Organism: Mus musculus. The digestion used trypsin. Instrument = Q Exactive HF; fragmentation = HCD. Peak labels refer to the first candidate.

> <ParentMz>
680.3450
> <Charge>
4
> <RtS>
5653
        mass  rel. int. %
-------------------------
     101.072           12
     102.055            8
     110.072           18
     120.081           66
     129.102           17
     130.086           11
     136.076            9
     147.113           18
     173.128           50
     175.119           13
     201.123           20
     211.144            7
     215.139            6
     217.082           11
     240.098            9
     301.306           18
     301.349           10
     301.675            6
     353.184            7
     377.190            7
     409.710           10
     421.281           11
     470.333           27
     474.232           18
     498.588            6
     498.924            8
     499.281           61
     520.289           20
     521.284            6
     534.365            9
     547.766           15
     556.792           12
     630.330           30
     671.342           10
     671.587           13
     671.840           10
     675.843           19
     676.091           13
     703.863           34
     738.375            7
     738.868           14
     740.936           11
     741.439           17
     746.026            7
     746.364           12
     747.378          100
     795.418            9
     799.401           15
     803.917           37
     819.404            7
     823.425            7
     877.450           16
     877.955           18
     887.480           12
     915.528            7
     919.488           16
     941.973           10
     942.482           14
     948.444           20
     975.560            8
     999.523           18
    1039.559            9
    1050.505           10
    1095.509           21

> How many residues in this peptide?
The peptide is 22 residues long.

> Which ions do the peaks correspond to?
101.072 → a1
102.055 → imm E
110.072 → imm H
120.081 → imm F
173.128 → int LS-CO
175.119 → y1
201.123 → int LS
217.082 → int SE
240.098 → b2-NH3
301.675 → b5-H2O^2
353.184 → b3-NH3
409.710 → b7-H2O^2
474.232 → b8-H2O^2
498.588 → y12^3
498.924 → y12^3 isotope
499.281 → y8^2
547.766 → b9-H2O^2
556.792 → y9^2
630.330 → y10^2
671.342 → y16^3
675.843 → prec-H2O^4
676.091 → prec-NH3^4
703.863 → y11^2
738.375 → y12-H2O^2
738.868 → y12-NH3^2
746.026 → y18^3
746.364 → y18^3 isotope
747.378 → y12^2
795.418 → y13-NH3^2
803.917 → y13^2
819.404 → b7-NH3
877.450 → y14^2
877.955 → y14^2 isotope
941.973 → y15^2
942.482 → y15^2 isotope
948.444 → b8-NH3
1095.509 → b9-NH3

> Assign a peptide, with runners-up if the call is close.
QQILHSEEFLSFFDHSTRIVER 0.99

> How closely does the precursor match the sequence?
Compared with the calculated m/z (680.3463), the error amounts to -1.9 ppm.